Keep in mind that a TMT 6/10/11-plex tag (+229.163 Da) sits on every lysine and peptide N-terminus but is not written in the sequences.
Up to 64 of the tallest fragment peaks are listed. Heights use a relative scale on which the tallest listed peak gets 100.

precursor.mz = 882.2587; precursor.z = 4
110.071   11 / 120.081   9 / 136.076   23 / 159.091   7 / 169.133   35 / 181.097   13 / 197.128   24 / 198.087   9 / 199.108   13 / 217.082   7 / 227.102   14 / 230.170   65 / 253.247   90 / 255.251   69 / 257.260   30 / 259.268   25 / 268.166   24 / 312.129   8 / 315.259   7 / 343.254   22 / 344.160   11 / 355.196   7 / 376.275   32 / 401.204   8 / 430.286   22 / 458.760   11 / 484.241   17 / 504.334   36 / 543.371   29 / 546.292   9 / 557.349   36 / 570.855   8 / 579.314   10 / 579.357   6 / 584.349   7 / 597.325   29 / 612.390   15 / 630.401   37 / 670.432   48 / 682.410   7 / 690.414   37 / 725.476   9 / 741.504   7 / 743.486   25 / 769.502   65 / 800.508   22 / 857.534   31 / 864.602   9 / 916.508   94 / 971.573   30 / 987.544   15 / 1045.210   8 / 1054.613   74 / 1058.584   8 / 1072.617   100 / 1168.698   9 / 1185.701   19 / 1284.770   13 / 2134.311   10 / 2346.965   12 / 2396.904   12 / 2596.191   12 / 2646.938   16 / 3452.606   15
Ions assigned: {"b9": 1072.62, "y5": 916.51, "b9-H2O": 1054.61, "intact tag": 230.17, "y3": 690.41, "b4": 630.40, "y2": 504.33, "internal-VP-CO": 169.13, "y1": 376.28, "b7": 857.53, "b8": 971.57, "b3": 543.37, "internal-PVASEL": 597.33, "b5": 743.49, "internal-VP": 197.13, "internal-PVA": 268.17, "Y immonium": 136.08, "b1": 343.25, "b2": 430.29, "b6": 800.51, "b10": 1185.70, "internal-PVASE": 484.24, "y6": 987.54, "b4-H2O": 612.39, "internal-PE": 227.10, "internal-PT": 199.11, "b11": 1284.77, "internal-PT-H2O": 181.10, "y5²⁺": 458.76, "b5-H2O": 725.48, "internal-PTYLA": 546.29, "y7": 1058.58, "internal-ASEL": 401.20, "a1": 315.26, "internal-SE": 217.08, "W immonium": 159.09, "internal-PVAS": 355.20}
Best match: LSISLGGNTIVPVASELLPTYLAAPEWQK
Certainty: confident, 99%
PTMs: only the fixed ones
Calculated monoisotopic mass: 3524.9900 Da
Matched intensity: 64%
Backbone bonds with an ion: 17 of 28
Organism: Pisum sativum
Order not shown by the fragments: P12-L22, P25-E26

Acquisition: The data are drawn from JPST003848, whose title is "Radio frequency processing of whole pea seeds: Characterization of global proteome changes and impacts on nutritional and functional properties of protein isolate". The sample was prepared from Lathyrus oleraceus subsp. oleraceus. The sample: material: seed protein isolate. The proteins underwent trypsin digestion. What were the spectra measured on? Q Exactive.